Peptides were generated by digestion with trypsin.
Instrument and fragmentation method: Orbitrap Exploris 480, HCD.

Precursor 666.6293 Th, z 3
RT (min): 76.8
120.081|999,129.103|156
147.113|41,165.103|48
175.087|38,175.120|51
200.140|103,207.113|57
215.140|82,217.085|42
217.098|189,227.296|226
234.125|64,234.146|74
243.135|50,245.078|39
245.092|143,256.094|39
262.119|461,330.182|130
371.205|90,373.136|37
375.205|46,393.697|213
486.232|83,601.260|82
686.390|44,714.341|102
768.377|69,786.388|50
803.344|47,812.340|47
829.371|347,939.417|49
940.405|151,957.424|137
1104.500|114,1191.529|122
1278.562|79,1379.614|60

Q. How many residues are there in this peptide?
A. Residues: 17.

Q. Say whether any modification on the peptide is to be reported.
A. No, nothing to report.

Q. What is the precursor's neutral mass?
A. Take the m/z, subtract 1.00728, multiply what remains by 3, and you get 1996.866 Da.

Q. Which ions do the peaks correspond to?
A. imm(F) at 120.08; y1-H2O+ at 129.10; y1+ at 147.11; int(IE-CO) at 215.14; int(DT) at 217.09; a2+ at 234.13; y2+ at 234.15; int(IE) at 243.14; int(ED) at 245.08; b2-NH3+ at 245.09; b2+ at 262.12; y3+ at 371.21; b3+ at 375.21; y4+ at 486.23; y5+ at 601.26; y6+ at 714.34; y14-H2O++ at 803.34; y14++ at 812.34; y7+ at 829.37; y8-H2O+ at 939.42; y8-NH3+ at 940.41; y8+ at 957.42; y9+ at 1104.50; y10+ at 1191.53; y11+ at 1278.56; y12+ at 1379.61

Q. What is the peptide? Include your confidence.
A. FNIEDTSSFQDLDDHSK
Estimated confidence: firm
Other candidates: none close